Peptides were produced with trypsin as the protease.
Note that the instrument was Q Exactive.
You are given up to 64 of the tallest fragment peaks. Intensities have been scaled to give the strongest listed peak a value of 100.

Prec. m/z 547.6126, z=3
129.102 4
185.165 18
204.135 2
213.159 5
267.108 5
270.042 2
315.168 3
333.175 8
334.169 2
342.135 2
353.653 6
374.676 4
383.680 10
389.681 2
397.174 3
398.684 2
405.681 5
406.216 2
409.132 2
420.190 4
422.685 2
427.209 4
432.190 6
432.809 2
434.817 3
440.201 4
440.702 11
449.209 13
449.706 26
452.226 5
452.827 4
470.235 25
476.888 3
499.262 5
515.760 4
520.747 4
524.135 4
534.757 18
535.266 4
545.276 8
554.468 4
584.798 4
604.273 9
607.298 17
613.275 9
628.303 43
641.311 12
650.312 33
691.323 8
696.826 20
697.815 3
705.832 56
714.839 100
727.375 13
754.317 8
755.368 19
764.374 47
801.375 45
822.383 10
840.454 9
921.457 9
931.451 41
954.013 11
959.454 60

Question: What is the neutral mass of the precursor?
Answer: Computed: 1639.816 Da. Method: (m/z − 1.00728) × 3.

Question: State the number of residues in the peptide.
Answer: The peptide is 15 residues long.

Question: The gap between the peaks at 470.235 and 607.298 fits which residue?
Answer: It works out to 137.063, which fits histidine (H) (residue mass 137.059).

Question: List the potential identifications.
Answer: LVEGGRIDHGHHEGK
How sure: 0.99

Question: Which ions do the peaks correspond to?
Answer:
y1-H2O+: 129.102
a2+: 185.165
y2+: 204.135
b2+: 213.159
int HE: 267.108
y3-H2O+: 315.168
y3+: 333.175
y8-H2O++: 449.706
y4-H2O+: 452.226
y4+: 470.235
y5+: 607.298
y12-H2O++: 641.311
y12++: 650.312
y13-H2O++: 705.832
y13++: 714.839
y14-H2O++: 755.368
y14++: 764.374
y7+: 801.375
b8+: 840.454

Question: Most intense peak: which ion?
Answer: The ion y13++ gives the peak at m/z 714.839; it corresponds to the last 13 residues (EGGRIDHGHHEGK), charge 2+.